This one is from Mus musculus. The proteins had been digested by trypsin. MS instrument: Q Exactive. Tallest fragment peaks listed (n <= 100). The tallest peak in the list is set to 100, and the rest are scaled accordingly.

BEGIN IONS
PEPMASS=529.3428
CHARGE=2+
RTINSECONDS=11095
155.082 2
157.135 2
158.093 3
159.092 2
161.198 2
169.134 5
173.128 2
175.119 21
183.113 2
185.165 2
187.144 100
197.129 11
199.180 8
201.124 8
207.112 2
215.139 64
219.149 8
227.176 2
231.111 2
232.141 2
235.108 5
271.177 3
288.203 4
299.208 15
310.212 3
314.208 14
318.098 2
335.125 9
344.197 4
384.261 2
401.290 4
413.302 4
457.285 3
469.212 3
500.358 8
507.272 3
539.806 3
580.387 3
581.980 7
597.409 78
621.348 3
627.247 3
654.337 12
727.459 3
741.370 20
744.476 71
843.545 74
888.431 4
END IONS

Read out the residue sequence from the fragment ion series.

The precursor at m/z 529.3428 with charge 2+ has a neutral mass of 1056.671 Da.

Series: y; read from: C-terminus; start: water plus a proton (19.018):
y1 175.119: +156.101 = R
y2 288.203: +113.084 = L/I
y3 401.290: +113.087 = L/I
y4 500.358: +99.068 = V
y5 597.409: +97.051 = P
y6 744.476: +147.067 = F
y7 843.545: +99.069 = V
Going from the last y ion to the whole peptide (MH+): 214.13 = a gap, perhaps L/I + T

The b-ion series, read from the N-terminus, with a start of 1.007 (one proton):
b2 215.139: +214.132 = a gap, perhaps L/I + T
b3 314.208: +99.069 = V

These singly charged ions give only part of the sequence: [214.132 Da]VFPVLLR. Leu and Ile weigh the same, so both are written L.

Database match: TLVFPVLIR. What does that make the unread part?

TL accounts for the 214.132 gap (calc. 214.132).
The whole peptide comes to 1056.670 Da, against 1056.671 measured.

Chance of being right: 0.99
Peak annotations:
- y(1), 175.119
- y(2), 288.203
- y(3), 401.290
- y(4), 500.358
- y(5), 597.409
- y(5)++, 299.208
- y(6), 744.476
- y(7), 843.545
- b(2), 215.139
- b(3), 314.208
- y(1)-NH3, 158.093
- y(2)-NH3, 271.177
- y(3)-NH3, 384.261
- y(5)-NH3, 580.387
- b(2)-H2O, 197.129
- a(2), 187.144
- int. LI-CO, 199.180
- int. LI, 227.176
- int. PVL, 310.212
- int. VFP, 344.197
- int. LVFP, 457.285